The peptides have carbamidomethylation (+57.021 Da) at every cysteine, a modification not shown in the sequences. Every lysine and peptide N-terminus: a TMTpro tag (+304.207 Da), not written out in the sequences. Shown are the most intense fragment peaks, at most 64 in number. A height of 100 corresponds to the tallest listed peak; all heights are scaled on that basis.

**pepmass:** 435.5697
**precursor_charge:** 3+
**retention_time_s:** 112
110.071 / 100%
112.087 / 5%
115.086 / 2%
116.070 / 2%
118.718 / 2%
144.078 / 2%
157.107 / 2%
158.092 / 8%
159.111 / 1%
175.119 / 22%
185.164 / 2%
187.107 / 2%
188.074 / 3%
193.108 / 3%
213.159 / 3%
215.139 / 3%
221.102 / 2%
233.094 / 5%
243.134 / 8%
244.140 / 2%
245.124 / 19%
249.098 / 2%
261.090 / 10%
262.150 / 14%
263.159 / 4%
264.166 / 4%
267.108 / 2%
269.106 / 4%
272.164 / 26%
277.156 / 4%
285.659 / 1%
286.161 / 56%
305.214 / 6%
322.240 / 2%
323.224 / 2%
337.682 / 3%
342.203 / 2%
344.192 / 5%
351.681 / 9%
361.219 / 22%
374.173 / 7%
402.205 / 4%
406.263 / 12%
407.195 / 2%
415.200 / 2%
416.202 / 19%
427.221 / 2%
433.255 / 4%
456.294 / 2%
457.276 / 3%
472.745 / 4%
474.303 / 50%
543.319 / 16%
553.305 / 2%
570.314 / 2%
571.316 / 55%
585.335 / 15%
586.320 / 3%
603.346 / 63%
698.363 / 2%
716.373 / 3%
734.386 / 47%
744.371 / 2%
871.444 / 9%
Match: EHMELVSR
Certainty: 0.99
Mods: only the fixed ones | Chemical formula: C49[13C]7H94N14[15N]2O17S | Mass error: -0.5 ppm | Share of listed intensity explained: 89% | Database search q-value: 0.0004 | Protein: Disheveled-associated activator of morphogenesis 2 (DAAM2, Q86T65) | Neutral mass: 1303.687 Da
Explained peaks: 175.119 y(1), 262.150 y(2), 361.219 y(3), 474.303 y(4), 603.346 y(5), 734.386 y(6), 871.444 y(7), 571.316 b(2), 286.161 b(2) 2+, 351.681 b(3) 2+, 416.202 b(4) 2+, 472.745 b(5) 2+, 157.107 y(1)-H2O, 158.092 y(1)-NH3, 244.140 y(2)-H2O, 245.124 y(2)-NH3, 344.192 y(3)-NH3, 456.294 y(4)-H2O, 457.276 y(4)-NH3, 585.335 y(5)-H2O, 586.320 y(5)-NH3, 716.373 y(6)-H2O, 427.221 y(7)-H2O 2+, 553.305 b(2)-H2O, 277.156 b(2)-H2O 2+, 407.195 b(4)-H2O 2+, 406.263 a(1), 543.319 a(2), 159.111 int. VS-CO, 185.164 int. LV-CO, 187.107 int. VS, 213.159 int. LV, 215.139 int. EL-CO, 233.094 int. ME-CO, 243.134 int. EL, 261.090 int. ME, 269.106 int. HM, 342.203 int. ELV, 374.173 int. MEL, 110.071 immonium H, 112.087 immonium R-NH3, 305.214 tag ion

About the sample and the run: The sample derives from Homo sapiens. Recorded for this sample: run type: fraction series; material: spinal cord tissue; extract: high-pH reversed-phase peptide fraction; fraction: 54. The sample was digested using trypsin. The mass spectrometer used was Orbitrap Astral, with HCD as the fragmentation method.